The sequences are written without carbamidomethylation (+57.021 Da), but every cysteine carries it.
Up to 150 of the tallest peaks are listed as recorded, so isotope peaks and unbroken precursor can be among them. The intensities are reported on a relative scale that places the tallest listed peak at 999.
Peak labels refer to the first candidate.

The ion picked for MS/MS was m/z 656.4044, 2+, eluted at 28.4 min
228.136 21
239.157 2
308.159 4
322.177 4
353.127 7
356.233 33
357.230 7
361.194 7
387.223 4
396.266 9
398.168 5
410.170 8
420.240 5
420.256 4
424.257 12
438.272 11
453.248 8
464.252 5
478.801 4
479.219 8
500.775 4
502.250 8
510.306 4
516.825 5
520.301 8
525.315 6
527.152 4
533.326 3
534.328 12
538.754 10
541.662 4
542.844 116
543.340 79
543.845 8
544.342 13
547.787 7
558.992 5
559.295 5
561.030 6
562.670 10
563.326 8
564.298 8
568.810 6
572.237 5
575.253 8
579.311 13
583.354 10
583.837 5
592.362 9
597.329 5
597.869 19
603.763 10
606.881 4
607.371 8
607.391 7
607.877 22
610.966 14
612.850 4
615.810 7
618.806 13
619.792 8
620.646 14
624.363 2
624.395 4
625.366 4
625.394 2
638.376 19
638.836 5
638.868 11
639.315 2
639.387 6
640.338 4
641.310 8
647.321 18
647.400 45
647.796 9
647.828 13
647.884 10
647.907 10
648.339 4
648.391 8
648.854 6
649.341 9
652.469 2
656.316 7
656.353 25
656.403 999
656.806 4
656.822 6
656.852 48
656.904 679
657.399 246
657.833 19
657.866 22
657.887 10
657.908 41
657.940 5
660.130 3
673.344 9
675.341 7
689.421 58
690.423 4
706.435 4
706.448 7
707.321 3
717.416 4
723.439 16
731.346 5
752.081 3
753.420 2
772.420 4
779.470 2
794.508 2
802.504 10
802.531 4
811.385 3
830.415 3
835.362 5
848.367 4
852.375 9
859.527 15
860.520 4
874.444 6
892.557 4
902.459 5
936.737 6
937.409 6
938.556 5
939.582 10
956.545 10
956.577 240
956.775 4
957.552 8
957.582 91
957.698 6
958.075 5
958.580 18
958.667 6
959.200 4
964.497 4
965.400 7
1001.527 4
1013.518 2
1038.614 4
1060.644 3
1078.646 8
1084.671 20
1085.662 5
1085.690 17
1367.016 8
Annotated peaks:
228.14: b2
356.23: b3
387.22: int. ISVS
420.24: y4
424.26: int. PGIGV
438.27: b9-NH3^2+
478.80: y10^2+
510.31: b5
533.33: y5
534.33: y11-NH3^2+
542.84: y11^2+
583.35: b12^2+
597.87: y12-H2O^2+
606.88: y12^2+
647.40: precursor-H2O^2+
647.88: precursor-NH3^2+
648.39: precursor-NH3^2+ M+1
656.40: precursor^2+
689.42: y7
690.42: y7 M+1
779.47: b8
802.50: y8
859.53: y9
892.56: b9
938.56: y10-H2O
956.58: y10
957.58: y10 M+1
958.58: y10 M+2
1060.64: b11-H2O
1078.65: b11
1084.67: y11
Peptide candidates:
1. VQKPGIGVISVSK | secure, 99%
Theoretical neutral mass: 1310.7922 Da | Error: +1.6 ppm | Explained intensity: 49% | Backbone bonds with an ion: 10 of 12 | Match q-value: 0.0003 | Neutral mass: 1310.794 Da

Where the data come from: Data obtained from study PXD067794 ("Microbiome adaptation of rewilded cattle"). Species sampled: Bos taurus. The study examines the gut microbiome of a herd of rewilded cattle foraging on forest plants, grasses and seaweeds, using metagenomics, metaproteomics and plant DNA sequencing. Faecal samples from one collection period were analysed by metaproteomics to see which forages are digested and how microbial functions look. Sample details: material: feces; setting: rewilded free-ranging herd, forest and coastal foraging; extract: microbial cell protein, in-gel tryptic digest. Digested with trypsin. Data acquired on timsTOF Pro.